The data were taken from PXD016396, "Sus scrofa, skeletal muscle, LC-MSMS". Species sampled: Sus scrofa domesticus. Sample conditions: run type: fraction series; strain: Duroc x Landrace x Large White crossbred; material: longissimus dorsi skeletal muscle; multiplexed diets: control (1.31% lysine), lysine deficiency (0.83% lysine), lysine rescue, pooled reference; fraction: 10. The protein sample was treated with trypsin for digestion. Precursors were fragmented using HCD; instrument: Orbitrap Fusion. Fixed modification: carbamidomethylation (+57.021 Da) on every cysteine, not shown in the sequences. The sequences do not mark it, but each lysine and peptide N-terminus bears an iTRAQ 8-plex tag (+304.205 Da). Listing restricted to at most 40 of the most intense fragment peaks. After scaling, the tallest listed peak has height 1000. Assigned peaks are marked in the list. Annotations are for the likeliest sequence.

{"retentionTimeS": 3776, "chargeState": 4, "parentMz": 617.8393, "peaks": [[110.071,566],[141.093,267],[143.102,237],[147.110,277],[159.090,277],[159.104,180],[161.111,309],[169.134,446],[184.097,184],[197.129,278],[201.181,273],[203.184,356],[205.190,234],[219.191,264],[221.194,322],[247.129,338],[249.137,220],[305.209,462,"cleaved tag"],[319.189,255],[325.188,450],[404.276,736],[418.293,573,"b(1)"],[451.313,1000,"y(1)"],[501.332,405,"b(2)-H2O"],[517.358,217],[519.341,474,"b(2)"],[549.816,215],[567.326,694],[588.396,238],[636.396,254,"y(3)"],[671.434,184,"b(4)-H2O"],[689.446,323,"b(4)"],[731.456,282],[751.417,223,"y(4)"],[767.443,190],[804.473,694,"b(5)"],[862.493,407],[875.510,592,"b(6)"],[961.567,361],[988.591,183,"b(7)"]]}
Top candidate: LTVADALEPVQFEDGQK (99%)
Modifications: only the fixed ones | Chemical formula: C96[13C]14H178N26[15N]2O35 | Calculated monoisotopic mass: 2467.3420 Da | Intensity explained: 37% | Cleavages seen: 9 of 16 | Neutral mass: 2467.328 Da